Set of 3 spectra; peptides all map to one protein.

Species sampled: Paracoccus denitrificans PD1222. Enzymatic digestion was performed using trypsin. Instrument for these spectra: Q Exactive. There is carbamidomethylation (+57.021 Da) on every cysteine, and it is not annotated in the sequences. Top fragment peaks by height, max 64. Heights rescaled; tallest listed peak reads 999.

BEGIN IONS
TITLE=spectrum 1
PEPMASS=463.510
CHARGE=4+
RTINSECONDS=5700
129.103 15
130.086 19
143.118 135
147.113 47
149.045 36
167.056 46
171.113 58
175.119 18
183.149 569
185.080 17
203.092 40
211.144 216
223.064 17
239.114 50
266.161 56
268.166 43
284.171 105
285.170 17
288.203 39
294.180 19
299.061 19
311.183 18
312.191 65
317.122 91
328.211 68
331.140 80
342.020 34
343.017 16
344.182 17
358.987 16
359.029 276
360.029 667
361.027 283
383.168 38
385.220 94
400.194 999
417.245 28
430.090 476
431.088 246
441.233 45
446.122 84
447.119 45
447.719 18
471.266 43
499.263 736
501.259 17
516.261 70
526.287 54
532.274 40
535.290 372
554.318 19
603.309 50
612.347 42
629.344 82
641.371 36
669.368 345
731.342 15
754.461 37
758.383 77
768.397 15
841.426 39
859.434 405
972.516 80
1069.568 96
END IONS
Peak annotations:
y1-H2O	129.103
y1-NH3	130.086
int LG-CO	143.118
y1	147.113
int LG	171.113
int LP-CO	183.149
int LP	211.144
int TH	239.114
y2-H2O	266.161
int GLP	268.166
y2	284.171
b3	285.170
int PIT-H2O	294.180
int PIT	312.191
int ITE	344.182
b4-NH3	383.168
y3	385.220
b4	400.194
int PITE	441.233
a5	471.266
b5	499.263
y4	516.261
y9-H2O(2+)	526.287
y9(2+)	535.290
int PITEL	554.318
b6	612.347
y5	629.344
a7	641.371
b7	669.368
y6	758.383
y7-H2O	841.426
y7	859.434
y8	972.516
y9	1069.568
Top hit: RGADVLGLPITELMTHK
Estimated confidence: 0.99

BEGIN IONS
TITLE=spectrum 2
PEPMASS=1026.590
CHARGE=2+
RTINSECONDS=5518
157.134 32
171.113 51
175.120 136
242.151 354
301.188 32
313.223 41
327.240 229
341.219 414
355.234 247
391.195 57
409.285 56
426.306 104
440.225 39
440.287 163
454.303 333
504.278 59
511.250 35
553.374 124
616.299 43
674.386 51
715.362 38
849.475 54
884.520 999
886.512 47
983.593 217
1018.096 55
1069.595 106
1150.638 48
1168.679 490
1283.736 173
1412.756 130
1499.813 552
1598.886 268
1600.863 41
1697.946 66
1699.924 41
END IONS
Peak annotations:
b2	171.113
y1	175.120
b3	242.151
a4	327.240
int GAIV	341.219
b4	355.234
y3	391.195
a5	426.306
b5	454.303
y4	504.278
b6	553.374
y6	674.386
y16(2+)	849.475
y8	884.520
y9	983.593
b11	1069.595
b12-H2O	1150.638
y12	1283.736
y14	1499.813
y15	1598.886
y16	1697.946
Top hit: IGAIVVSEDGKVPLGILSER
Estimated confidence: 0.99

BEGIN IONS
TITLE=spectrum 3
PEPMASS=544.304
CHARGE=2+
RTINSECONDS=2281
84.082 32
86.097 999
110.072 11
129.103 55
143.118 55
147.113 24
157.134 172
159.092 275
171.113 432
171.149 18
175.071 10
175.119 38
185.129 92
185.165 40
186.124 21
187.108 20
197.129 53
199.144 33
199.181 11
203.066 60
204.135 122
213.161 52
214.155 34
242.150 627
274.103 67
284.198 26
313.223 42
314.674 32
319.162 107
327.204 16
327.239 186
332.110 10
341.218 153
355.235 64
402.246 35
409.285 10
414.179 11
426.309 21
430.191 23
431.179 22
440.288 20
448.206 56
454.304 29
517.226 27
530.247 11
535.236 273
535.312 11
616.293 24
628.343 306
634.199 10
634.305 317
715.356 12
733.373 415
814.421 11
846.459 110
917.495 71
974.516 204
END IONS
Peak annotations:
K-NH3 immonium	84.082
L/I immonium	86.097
y1-H2O	129.103
a2	143.118
y1	147.113
int AI-CO	157.134
b2	171.113
int VV-CO	171.149
int AI	185.129
int IV-CO	185.165
y2-H2O	186.124
y2-NH3	187.108
int VV	199.144
y2	204.135
int IV	213.161
a3	214.155
b3	242.150
int AIV	284.198
y3	319.162
a4	327.239
int SED	332.110
int GAIV	341.218
b4	355.235
a5	426.309
y4-H2O	430.191
y4-NH3	431.179
y4	448.206
b5	454.304
y5-H2O	517.226
y5	535.236
y6-H2O	616.293
y6	634.305
y7	733.373
y8	846.459
y9	917.495
y10	974.516
Top hit: IGAIVVSEDGK
Estimated confidence: 0.99

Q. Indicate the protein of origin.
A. Putative signal-transduction protein with CBS domains (Pden_4477, A1BAJ7).

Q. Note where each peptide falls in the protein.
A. IGAIVVSEDGK (36-46), IGAIVVSEDGKVPLGILSER (36-55), RGADVLGLPITELMTHK (64-80).

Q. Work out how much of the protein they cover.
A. 37 of 145 residues covered (26%).